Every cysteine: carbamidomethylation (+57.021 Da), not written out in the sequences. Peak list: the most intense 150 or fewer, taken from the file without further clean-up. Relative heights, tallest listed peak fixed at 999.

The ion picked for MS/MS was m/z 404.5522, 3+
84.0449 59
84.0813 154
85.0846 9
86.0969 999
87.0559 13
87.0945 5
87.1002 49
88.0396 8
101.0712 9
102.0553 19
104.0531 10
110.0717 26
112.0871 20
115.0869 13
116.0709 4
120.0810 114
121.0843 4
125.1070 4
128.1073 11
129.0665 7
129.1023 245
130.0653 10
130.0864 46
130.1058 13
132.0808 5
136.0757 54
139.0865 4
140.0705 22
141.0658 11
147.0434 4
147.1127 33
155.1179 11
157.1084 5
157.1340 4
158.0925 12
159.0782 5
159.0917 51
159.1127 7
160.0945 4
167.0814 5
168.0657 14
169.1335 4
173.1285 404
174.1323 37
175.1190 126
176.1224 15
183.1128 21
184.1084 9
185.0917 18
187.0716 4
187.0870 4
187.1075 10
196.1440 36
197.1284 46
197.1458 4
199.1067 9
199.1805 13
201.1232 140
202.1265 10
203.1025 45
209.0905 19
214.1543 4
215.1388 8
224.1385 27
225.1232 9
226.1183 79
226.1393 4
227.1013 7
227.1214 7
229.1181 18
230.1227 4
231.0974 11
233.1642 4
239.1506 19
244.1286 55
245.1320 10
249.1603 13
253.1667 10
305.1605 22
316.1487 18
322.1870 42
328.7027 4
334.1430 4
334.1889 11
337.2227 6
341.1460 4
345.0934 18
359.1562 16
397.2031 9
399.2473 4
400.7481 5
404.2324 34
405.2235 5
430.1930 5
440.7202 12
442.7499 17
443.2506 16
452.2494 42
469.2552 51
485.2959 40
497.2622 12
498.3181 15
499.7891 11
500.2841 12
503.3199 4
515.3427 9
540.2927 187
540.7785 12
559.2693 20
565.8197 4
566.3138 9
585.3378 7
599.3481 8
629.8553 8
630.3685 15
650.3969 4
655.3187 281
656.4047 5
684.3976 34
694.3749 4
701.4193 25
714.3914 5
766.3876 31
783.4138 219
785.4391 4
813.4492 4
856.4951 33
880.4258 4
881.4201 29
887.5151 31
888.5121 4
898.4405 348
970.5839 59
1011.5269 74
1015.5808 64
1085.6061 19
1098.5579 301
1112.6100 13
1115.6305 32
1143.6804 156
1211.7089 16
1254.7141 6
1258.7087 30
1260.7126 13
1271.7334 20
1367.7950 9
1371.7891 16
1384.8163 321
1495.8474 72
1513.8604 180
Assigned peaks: y1 +R = 175.1190, y2 +F = 322.1870, y3 +F = 469.2552, y4 +A = 540.2927, y5 +D = 655.3187, y6 +K = 783.4138, y7 +D = 898.4405, y8 +L = 1011.5269, y9 +S = 1098.5579, b2 +IS = 201.1232, y1-18 = 157.1084, y1-17 = 158.0925, y2-17 = 305.1605, y6-17 = 766.3876, y7-18 = 880.4258, y7-17 = 881.4201, y7-18^2 = 440.7202, y8-18^2 = 497.2622, y9-18^2 = 540.7785, b2-18 = 183.1128, a2 = 173.1285, internal DA = 187.0716, internal LD = 229.1181, internal DK = 244.1286, internal SLD = 316.1487, internal DKD = 359.1562, internal DKDA = 430.1930, K-17 immonium = 84.0813, L/I immonium = 86.0969, D immonium = 88.0396, R-17 immonium = 112.0871, F immonium = 120.0810, K-17 immonium iso1 = 85.0846, L/I immonium iso1 = 87.1002, F immonium iso1 = 121.0843, a2 iso1 = 174.1323, y1 iso1 = 176.1224, b2 iso1 = 202.1265, internal LD iso1 = 230.1227, internal DK iso1 = 245.1320
Potential peptides:
  ISLDKDAFFR | 99%
Calculated mass: 1210.6346 Da | Error: +0.1 ppm | Intensity explained: 59% | Bonds covered: 9 of 9 | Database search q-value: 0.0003 | Protein: FACT complex subunit (NEMVEDRAFT_v1g247576, A7SV15) | Location: 6-15 | Precursor neutral mass: 1210.635 Da

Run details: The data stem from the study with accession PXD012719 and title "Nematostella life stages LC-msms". The sample analysed here came from Nematostella vectensis. Protein cleavage by trypsin. Recorded on Q Exactive. Fragments with a clear isotope pattern were recalculated as singly charged ions.